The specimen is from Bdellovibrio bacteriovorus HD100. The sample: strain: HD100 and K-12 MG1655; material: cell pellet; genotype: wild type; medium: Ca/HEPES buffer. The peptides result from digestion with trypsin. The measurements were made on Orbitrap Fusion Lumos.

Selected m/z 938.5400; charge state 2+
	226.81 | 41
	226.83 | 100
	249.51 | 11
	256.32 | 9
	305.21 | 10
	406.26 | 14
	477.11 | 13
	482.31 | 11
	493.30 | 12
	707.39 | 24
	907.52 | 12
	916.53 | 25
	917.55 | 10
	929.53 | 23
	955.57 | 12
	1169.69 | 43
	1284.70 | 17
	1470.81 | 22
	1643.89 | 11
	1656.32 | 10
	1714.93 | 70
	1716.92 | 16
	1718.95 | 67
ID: (tmtpro)-TSVDTLTLSATPIPR
ID confidence: very likely
Mods: a TMTpro tag on the N-terminus; Matched intensity: 30%; Bond coverage: 5 of 14; Organism: Bdellovibrio bacteriovorus; Precursor neutral mass: 1875.065 Da; Stretches of unproven order: T5-T11, P12-R15
Identified fragments:
	226.81 | 41 unassigned
	226.83 | 100 unassigned
	249.51 | 11 unassigned
	256.32 | 9 unassigned
	305.21 | 10 tag ion
	406.26 | 14 b1
	477.11 | 13 unassigned
	482.31 | 11 y4
	493.30 | 12 b2
	707.39 | 24 b4
	907.52 | 12 unassigned
	916.53 | 25 unassigned
	917.55 | 10 unassigned
	929.53 | 23 parent-H2O++
	955.57 | 12 unassigned
	1169.69 | 43 y11
	1284.70 | 17 y12
	1470.81 | 22 y14
	1643.89 | 11 unassigned
	1656.32 | 10 unassigned
	1714.93 | 70 unassigned
	1716.92 | 16 unassigned
	1718.95 | 67 unassigned